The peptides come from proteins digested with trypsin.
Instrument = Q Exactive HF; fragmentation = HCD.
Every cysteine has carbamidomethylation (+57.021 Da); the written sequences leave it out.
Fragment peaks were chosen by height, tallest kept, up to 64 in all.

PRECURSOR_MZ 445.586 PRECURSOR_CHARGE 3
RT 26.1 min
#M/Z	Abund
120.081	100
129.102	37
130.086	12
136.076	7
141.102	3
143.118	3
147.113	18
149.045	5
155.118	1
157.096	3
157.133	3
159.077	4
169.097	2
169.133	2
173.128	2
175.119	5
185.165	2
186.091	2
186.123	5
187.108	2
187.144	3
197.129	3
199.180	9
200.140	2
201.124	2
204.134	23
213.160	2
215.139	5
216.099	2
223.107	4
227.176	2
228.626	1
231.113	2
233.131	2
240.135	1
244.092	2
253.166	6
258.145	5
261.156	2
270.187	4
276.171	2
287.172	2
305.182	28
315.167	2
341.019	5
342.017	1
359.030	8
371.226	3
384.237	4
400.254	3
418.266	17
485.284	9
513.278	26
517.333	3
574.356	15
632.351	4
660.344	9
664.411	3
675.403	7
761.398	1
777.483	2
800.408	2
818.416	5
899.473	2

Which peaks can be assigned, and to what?
120.081	Imm-F
129.102	y1-H2O
130.086	y1-NH3
147.113	y1
157.096	internal-GV
159.077	internal-TG
185.165	internal-VL-CO
186.123	y2-H2O
187.108	y2-NH3
187.144	internal-LT-CO
197.129	internal-LT-H2O
201.124	y4-NH3++
204.134	y2
213.160	internal-VL
215.139	internal-LT
216.099	internal-NE-CO
240.135	internal-TGV-H2O
244.092	internal-NE
253.166	b2-NH3
258.145	internal-TGV
287.172	y3-H2O
305.182	y3
371.226	internal-TGVL
384.237	b3
400.254	y4-H2O
418.266	y4
485.284	a4
513.278	b4
517.333	y5
574.356	y6
632.351	a5
660.344	b5
675.403	y7
761.398	b6
800.408	b7-H2O
818.416	b7
899.473	b8-H2O

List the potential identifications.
{"LRNEFTGVLTGK": "99%"}

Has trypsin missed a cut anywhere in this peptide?
1, located after R2.

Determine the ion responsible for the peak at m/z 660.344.
You are looking at b5 at m/z 660.344, which corresponds to the first 5 residues (LRNEF), charge 1+.

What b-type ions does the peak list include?
b3, b4, b5, b6 and b7.

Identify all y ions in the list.
y1, y2, y3, y4, y5, y6 and y7.